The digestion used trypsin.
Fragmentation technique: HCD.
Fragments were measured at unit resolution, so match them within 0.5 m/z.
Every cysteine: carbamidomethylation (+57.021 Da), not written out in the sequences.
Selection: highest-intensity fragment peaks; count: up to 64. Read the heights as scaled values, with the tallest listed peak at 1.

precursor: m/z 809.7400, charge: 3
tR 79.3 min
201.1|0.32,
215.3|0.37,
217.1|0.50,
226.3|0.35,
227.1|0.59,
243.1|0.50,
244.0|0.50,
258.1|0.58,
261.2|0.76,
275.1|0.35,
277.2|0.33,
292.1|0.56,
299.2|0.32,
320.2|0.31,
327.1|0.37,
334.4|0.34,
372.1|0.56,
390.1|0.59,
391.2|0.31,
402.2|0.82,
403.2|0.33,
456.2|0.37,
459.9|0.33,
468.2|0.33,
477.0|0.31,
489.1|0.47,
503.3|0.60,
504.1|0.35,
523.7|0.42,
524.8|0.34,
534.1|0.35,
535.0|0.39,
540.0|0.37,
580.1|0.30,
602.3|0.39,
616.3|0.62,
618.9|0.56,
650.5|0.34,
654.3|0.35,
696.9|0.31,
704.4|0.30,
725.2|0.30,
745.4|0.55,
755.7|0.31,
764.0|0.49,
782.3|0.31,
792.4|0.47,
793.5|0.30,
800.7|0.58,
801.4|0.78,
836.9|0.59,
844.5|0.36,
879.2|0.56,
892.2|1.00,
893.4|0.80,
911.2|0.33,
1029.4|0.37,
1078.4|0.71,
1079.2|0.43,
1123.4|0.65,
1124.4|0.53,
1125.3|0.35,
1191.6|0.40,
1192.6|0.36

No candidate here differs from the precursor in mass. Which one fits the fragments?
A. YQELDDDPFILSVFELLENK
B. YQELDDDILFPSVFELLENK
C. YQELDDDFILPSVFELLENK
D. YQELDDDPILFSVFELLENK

YQELDDDPFILSVFELLENK (A).

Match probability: 99%
Peaks accounted for:
y2: 261.2
y3: 390.1
y4: 503.3
y5: 616.3
y6: 745.4
y7: 892.2
y9: 1078.4
y10: 1191.6
b2: 292.1
b4: 534.1
b7: 879.2
b9: 1123.4
b10 2+: 618.9
y2-H2O: 243.1
y9 iso1: 1079.2
b9 iso1: 1124.4
y10 iso1: 1192.6